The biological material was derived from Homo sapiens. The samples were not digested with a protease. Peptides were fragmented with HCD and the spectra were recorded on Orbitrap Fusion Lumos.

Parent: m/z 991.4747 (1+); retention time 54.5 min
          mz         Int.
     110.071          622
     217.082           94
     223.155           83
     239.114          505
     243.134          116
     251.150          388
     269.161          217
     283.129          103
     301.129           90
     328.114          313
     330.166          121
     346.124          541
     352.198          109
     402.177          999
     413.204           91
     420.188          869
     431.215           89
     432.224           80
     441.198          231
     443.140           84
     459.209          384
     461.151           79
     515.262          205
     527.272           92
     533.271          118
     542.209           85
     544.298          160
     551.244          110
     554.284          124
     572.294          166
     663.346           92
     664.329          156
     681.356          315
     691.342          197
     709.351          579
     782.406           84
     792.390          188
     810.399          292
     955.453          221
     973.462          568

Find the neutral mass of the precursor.
Taking the proton mass 1.00728 off the m/z and then multiplying by 1 gives 990.467 Da.

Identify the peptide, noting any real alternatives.
  ESELLHTY - 99%

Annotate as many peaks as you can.
110.071 imm. H, 217.082 b2, 223.155 LH-28 internal, 239.114 HT internal, 243.134 EL internal, 251.150 LH internal, 283.129 y2, 330.166 SEL internal, 346.124 b3, 352.198 LHT internal, 402.177 y3-18, 420.188 y3, 431.215 a4, 441.198 b4-18, 459.209 b4, 515.262 y4-18, 533.271 y4, 544.298 a5, 554.284 b5-18, 572.294 b5, 681.356 a6, 691.342 b6-18, 709.351 b6, 782.406 a7, 792.390 b7-18, 810.399 b7, 973.462 p-18

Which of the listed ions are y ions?
y2, y3 and y4.

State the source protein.
Sodium-coupled neutral amino acid symporter 2 (SLC38A2, Q96QD8), residues 355 to 362 (shared; other genes: 1).

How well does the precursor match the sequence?
Using the theoretical m/z of 991.4731, one obtains an error of +1.6 ppm.

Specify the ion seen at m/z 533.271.
The ion y4 gives the peak at m/z 533.271; it corresponds to the last 4 residues (LHTY), charge 1+.